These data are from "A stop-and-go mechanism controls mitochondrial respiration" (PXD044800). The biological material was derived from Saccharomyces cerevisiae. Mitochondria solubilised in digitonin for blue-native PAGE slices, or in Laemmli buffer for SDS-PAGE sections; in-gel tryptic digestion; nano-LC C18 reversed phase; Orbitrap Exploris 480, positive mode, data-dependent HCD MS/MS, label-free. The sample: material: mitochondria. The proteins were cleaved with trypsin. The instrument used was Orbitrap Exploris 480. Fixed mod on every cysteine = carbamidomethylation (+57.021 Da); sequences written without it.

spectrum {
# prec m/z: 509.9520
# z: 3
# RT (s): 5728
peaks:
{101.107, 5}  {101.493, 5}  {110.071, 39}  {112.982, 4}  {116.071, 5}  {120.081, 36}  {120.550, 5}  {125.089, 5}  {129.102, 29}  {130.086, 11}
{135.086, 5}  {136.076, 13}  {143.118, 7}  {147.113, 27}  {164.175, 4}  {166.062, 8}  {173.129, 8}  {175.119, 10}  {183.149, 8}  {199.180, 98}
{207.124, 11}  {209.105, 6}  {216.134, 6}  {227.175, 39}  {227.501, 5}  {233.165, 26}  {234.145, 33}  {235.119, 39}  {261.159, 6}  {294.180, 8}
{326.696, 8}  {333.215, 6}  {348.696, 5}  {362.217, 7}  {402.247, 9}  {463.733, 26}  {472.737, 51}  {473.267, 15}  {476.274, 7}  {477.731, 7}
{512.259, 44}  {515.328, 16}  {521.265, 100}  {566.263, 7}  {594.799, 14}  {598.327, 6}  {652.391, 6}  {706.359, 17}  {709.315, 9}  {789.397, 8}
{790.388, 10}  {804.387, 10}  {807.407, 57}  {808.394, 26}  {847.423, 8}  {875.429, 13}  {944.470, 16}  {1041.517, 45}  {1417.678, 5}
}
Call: IILFPHTTEE[Methyl]VSK
Posterior probability: 80%
Other candidates: IILFPHTTE[Methyl]EVSK, 10%
Too few site-determining ions to place the modification firmly.
Protein's organism: Saccharomyces cerevisiae | Neutral mass: 1526.834 Da
Fragment annotation for the first candidate: 521.265 y9^2 | 199.180 a2 | 807.407 y7 | 472.737 y8^2 | 1041.517 y9 | 512.259 y9-18^2 | 110.071 imm. H | 227.175 b2 | 235.119 internal-PH | 120.081 imm. F | 234.145 y2 | 129.102 y1-18 | 147.113 y1 | 233.165 internal-LF-28 | 463.733 y8-18^2 | 706.359 y6 | 944.470 y8 | 594.799 y10^2 | 130.086 y1-17 | 207.124 internal-PH-28 | 790.388 y7-17 | 709.315 internal-PHTTEE[Methyl] | 789.397 y7-18 | 476.274 y4 | 261.159 internal-LF | 333.215 y3 | 598.327 b10^2 | 216.134 y2-18 | 101.107 imm. K